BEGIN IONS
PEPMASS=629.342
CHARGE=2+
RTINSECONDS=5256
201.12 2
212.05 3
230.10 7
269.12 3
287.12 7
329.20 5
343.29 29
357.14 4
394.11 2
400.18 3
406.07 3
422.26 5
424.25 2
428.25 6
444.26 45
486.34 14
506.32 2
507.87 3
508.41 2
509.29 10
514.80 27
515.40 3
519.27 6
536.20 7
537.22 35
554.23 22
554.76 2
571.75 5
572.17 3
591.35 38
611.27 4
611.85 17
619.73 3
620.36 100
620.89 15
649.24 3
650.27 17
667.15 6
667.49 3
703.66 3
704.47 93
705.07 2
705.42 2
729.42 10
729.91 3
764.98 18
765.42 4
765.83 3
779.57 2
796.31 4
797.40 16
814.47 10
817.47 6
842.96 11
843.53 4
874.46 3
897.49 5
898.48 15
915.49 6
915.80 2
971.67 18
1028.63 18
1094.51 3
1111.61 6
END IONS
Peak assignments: 343.29: y(3) +PVK; 444.26: y(4) +T; 591.35: y(5) +F; 704.47: y(6) +L; 817.47: y(7) +I; 874.46: y(8) +G; 971.67: y(9) +P; 486.34: y(9)++; 1028.63: y(10) +G; 514.80: y(10)++; 230.10: b(2) +DN; 287.12: b(3) +G; 554.23: b(6) +PGI; 667.49: b(7) +L; 814.47: b(8) +F; 915.49: b(9) +T; 1111.61: b(11) +PV; 212.05: b(2)-H2O; 269.12: b(3)-H2O; 424.25: b(5)-NH3; 536.20: b(6)-H2O; 537.22: b(6)-NH3; 650.27: b(7)-NH3; 797.40: b(8)-NH3; 897.49: b(9)-H2O; 898.48: b(9)-NH3; 1094.51: b(11)-NH3; 620.36: p-H2O++
Leading candidate: DNGPGILFTPVK
Estimated probability: 0.99
Molecular formula: C58H92N14O17; Cleavages seen: 9 of 11; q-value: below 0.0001; Order not fixed by the main ion series: D1-N2, P10-V11

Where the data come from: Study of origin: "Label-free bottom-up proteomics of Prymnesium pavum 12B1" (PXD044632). Species sampled: Prymnesium parvum. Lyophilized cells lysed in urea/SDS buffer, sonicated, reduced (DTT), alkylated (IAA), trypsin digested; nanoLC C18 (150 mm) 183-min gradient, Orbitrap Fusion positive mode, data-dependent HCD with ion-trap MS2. Recorded for this sample: strain: 12B1; material: lyophilized cell pellet; extract: tryptic peptides (urea/SDS lysate). Proteins were proteolysed with trypsin. The instrument in this experiment was Orbitrap Fusion; ions were fragmented by CID. Fragment tolerance: 0.5 m/z.